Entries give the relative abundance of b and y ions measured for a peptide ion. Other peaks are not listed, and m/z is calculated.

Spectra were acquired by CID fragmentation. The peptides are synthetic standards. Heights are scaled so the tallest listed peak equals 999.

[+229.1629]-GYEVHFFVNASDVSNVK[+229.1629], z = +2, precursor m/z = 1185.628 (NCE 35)
376.276 430 = y1
450.255 20 = b2
475.344 30 = y2
579.298 40 = b3
581.817 20 = y9²⁺
589.387 30 = y3
604.819 30 = b8²⁺
631.351 60 = y10²⁺
661.840 40 = b9²⁺
676.419 959 = y4
678.366 90 = b4
697.359 20 = b10²⁺
740.875 10 = b11²⁺
775.488 10 = y5
778.420 220 = y12²⁺
798.388 20 = b12²⁺
815.425 60 = b5
846.949 70 = y13²⁺
847.922 60 = b13²⁺
890.514 509 = y6
891.438 519 = b14²⁺
896.483 70 = y14²⁺
948.460 40 = b15²⁺
962.493 999 = b6
977.547 170 = y7
997.994 240 = b16²⁺
1042.536 60 = y16²⁺
1048.584 20 = y8
1109.562 170 = b7
1162.627 539 = y9
1261.695 719 = y10
1322.673 20 = b9
1393.710 20 = b10
1408.763 679 = y11
1480.742 210 = b11
1555.832 50 = y12
1595.769 60 = b12
1692.891 130 = y13
1694.838 380 = b13
1781.870 10 = b14
1895.913 20 = b15
1994.981 120 = b16

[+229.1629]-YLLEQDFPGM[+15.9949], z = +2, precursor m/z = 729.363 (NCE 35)
223.075 20 = y2
320.127 509 = y3
467.196 40 = y4
506.318 10 = b2
582.223 30 = y5
619.402 50 = b3
710.281 30 = y6
748.444 40 = b4
839.324 20 = y7
876.503 40 = b5
991.530 60 = b6
1138.598 999 = b7
1292.672 30 = b9

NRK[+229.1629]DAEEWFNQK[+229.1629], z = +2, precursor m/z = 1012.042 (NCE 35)
376.276 320 = y1
504.334 210 = y2
540.787 90 = y6²⁺
618.377 60 = y3
640.827 40 = y8²⁺
698.341 10 = y9²⁺
814.473 50 = b5
824.407 50 = b11²⁺
876.970 50 = y10²⁺
943.516 30 = b6
951.525 10 = y5
955.020 999 = y11²⁺
1258.638 110 = b8
1395.674 10 = y9
1519.749 110 = b10
1647.808 130 = b11
1752.932 80 = y10

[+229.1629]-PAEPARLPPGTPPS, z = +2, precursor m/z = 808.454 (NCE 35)
300.155 30 = y3
398.260 190 = b2
401.203 20 = y4
458.225 20 = y5
527.303 709 = b3
531.319 10 = b8²⁺
545.306 10 = y11²⁺
579.845 20 = b9²⁺
608.356 30 = b10²⁺
609.828 30 = y12²⁺
624.355 50 = b4
645.346 20 = y13²⁺
652.330 150 = y7
658.880 40 = b11²⁺
695.393 460 = b5
707.406 30 = b12²⁺
755.933 40 = b13²⁺
765.414 90 = y8
921.515 80 = y9
964.578 10 = b7
992.552 30 = y10
1089.605 999 = y11
1215.705 20 = b10
1218.648 80 = y12
1289.685 50 = y13
1316.752 40 = b11

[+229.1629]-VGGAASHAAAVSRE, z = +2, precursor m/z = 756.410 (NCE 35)
304.162 10 = y2
329.239 210 = b1
386.260 100 = b2
391.194 120 = y3
405.227 160 = b7²⁺
440.746 380 = b8²⁺
443.282 140 = b3
476.264 519 = b9²⁺
490.262 60 = y4
499.754 30 = y10²⁺
511.783 440 = b10²⁺
514.319 220 = b4
535.273 10 = y11²⁺
561.299 250 = y5
563.784 20 = y12²⁺
585.356 260 = b5
592.294 60 = y13²⁺
604.833 110 = b12²⁺
632.336 190 = y6
672.388 260 = b6
682.883 999 = b13²⁺
703.373 260 = y7
809.447 180 = b7
840.432 150 = y8
880.484 200 = b8
927.464 270 = y9
951.521 130 = b9
998.501 240 = y10
1022.558 130 = b10
1069.538 80 = y11
1121.626 110 = b11
1126.560 170 = y12
1183.581 749 = y13
1208.658 40 = b12

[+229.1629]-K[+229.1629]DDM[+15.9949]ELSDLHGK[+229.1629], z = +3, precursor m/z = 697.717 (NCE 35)
285.682 43 = y3²⁺
342.224 65 = y4²⁺
351.731 65 = b2²⁺
376.276 152 = y1
409.245 261 = b3²⁺
433.297 282 = y2
443.253 43 = y6²⁺
499.795 43 = y7²⁺
547.284 65 = b5²⁺
570.356 239 = y3
587.428 65 = b1
603.826 109 = b6²⁺
637.834 65 = y9²⁺
647.342 87 = b7²⁺
683.440 999 = y4
702.455 22 = b2
704.855 195 = b8²⁺
761.397 239 = b9²⁺
798.467 174 = y5
817.482 109 = b3
829.927 152 = b10²⁺
858.437 43 = b11²⁺
885.499 65 = y6
998.583 43 = y7
1274.661 22 = y9

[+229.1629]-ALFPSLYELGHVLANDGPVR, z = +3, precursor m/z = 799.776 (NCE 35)
301.207 20 = b1
371.240 10 = y3
414.291 30 = b2
421.230 60 = y8²⁺
428.262 529 = y4
539.294 150 = y10²⁺
543.289 40 = y5
561.360 160 = b3
567.804 50 = y11²⁺
624.346 120 = y12²⁺
657.331 130 = y6
658.413 50 = b4
688.868 30 = y13²⁺
728.369 270 = y7
729.403 659 = b11²⁺
745.445 100 = b5
770.399 260 = y14²⁺
778.937 999 = b12²⁺
835.479 300 = b13²⁺
841.453 569 = y8
858.529 230 = b6
870.457 40 = y16²⁺
870.998 170 = b14²⁺
918.984 70 = y17²⁺
928.019 90 = b15²⁺
940.521 290 = y9
985.533 789 = b16²⁺
992.518 30 = y18²⁺
1014.044 50 = b17²⁺
1021.592 90 = b7
1049.060 30 = y19²⁺
1062.570 20 = b18²⁺
1077.580 120 = y10
1112.104 70 = b19²⁺
1134.601 200 = y11
1150.635 160 = b8
1247.686 50 = y12
1263.719 100 = b9
1320.740 190 = b10
1376.728 20 = y13

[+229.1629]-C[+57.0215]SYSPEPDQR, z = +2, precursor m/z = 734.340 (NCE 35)
303.178 779 = y2
390.201 60 = b1
477.233 50 = b2
515.257 300 = y4
640.296 110 = b3
727.328 100 = b4
741.353 30 = y6
828.385 70 = y7
953.424 579 = b6
991.448 30 = y8
1078.480 70 = y9
1165.503 999 = b8
1293.562 40 = b9

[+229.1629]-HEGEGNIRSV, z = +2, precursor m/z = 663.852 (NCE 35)
361.219 50 = y3
367.229 400 = b1
370.182 30 = b5²⁺
427.204 400 = b6²⁺
474.303 80 = y4
483.746 150 = b7²⁺
496.272 589 = b2
553.293 320 = b3
561.796 999 = b8²⁺
588.346 110 = y5
605.312 310 = b9²⁺
645.368 789 = y6
682.336 490 = b4
739.357 70 = b5
774.410 50 = y7
831.432 949 = y8
853.400 260 = b6
960.474 529 = y9
966.484 180 = b7

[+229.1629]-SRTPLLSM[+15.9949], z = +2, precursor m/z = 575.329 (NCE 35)
253.085 333 = y2
366.169 166 = y3
392.748 166 = b5²⁺
449.290 500 = b6²⁺
479.253 333 = y4
492.806 999 = b7²⁺
784.488 166 = b5
897.572 333 = b6
984.604 166 = b7

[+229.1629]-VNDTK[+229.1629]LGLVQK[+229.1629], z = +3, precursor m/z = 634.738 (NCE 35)
329.239 50 = b1
358.747 10 = y4²⁺
376.276 210 = y1
387.258 10 = y5²⁺
443.282 40 = b2
443.800 10 = y6²⁺
504.334 150 = y2
508.811 140 = b5²⁺
558.308 509 = b3
565.353 410 = b6²⁺
593.863 130 = b7²⁺
603.403 210 = y3
622.429 80 = y7²⁺
650.405 240 = b8²⁺
659.356 20 = b4
672.953 999 = y8²⁺
699.940 250 = b9²⁺
716.487 40 = y4
730.466 40 = y9²⁺
763.969 190 = b10²⁺
773.508 260 = y5
787.488 230 = y10²⁺
886.592 70 = y6
1016.614 10 = b5
1186.720 10 = b7

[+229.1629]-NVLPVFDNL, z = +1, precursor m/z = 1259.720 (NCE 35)
443.282 290 = b2
556.366 719 = b3
653.418 90 = b4
704.361 200 = y6
752.487 280 = b5
817.445 70 = y7
899.555 210 = b6
916.514 30 = y8
1014.582 999 = b7
1128.625 569 = b8

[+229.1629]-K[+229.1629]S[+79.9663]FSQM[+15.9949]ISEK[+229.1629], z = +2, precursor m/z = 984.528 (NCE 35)
376.276 330 = y1
505.318 80 = y2
587.428 210 = b1
592.350 290 = y3
607.818 10 = y8²⁺
632.314 10 = b6²⁺
688.856 10 = b7²⁺
691.317 10 = y9²⁺
705.434 110 = y4
732.372 20 = b8²⁺
754.426 90 = b2
796.893 999 = b9²⁺
852.470 80 = y5
901.495 20 = b3
1067.560 90 = y7
1116.585 50 = b5
1214.629 150 = y8
1263.621 20 = b6
1376.705 70 = b7
1381.627 60 = y9
1592.780 70 = b9